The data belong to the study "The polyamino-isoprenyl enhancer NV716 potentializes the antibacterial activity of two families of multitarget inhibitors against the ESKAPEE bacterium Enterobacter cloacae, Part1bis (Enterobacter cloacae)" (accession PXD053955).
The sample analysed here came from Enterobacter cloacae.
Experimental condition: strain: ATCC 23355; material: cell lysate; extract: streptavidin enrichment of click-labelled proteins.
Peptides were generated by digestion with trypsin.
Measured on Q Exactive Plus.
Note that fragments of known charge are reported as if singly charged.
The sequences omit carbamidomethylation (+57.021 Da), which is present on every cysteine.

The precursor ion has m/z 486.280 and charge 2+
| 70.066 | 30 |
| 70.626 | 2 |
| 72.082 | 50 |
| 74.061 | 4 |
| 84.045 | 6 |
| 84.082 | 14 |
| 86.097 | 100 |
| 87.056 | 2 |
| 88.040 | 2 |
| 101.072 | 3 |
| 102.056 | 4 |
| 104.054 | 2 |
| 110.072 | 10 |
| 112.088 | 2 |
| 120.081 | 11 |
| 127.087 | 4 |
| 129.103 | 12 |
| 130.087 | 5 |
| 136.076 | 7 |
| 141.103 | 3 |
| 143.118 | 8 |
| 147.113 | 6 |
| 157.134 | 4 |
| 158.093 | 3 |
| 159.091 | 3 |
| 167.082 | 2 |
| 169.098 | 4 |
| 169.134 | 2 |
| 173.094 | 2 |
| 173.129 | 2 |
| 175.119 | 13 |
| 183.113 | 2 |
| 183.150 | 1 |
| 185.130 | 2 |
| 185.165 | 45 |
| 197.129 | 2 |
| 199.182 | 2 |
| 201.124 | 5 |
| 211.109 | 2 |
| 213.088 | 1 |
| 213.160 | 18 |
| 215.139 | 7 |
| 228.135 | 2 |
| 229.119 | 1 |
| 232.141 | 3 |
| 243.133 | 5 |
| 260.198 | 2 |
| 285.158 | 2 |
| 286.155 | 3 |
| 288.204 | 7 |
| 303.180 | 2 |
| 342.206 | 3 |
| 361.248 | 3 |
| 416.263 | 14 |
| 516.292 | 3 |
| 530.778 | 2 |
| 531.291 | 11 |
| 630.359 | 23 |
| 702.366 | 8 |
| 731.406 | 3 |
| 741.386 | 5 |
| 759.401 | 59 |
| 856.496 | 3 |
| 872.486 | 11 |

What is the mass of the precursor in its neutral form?
Subtract 1.00728 from the m/z and multiply the result by 2: 970.545 Da.

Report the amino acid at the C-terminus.
Residue: arginine (R).

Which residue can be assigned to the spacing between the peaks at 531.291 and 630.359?
The two peaks differ by 99.068; this matches valine (V), residue mass 99.068.

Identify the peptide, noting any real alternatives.
VLEVDLQR (prob. 0.99)

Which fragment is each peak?
V immonium	72.08
E-H2O immonium	84.05
L/I immonium	86.10
D immonium	88.04
Q immonium	101.07
E immonium	102.06
R-NH3 immonium	112.09
y1-NH3	158.09
y1	175.12
a2	185.17
int EV-CO	201.12
int EV-H2O	211.11
b2	213.16
int LE-CO	215.14
int EV	229.12
int LE	243.13
y2-NH3	286.16
y2	303.18
b3	342.21
y3	416.26
y4	531.29
y5	630.36
y6-H2O	741.39
y6	759.40
y7	872.49

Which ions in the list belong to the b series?
b2 and b3.

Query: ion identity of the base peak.
m/z 86.097 is due to L/I immonium, that is, the immonium ion of leucine or isoleucine.

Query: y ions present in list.
y1, y2, y3, y4, y5, y6 and y7.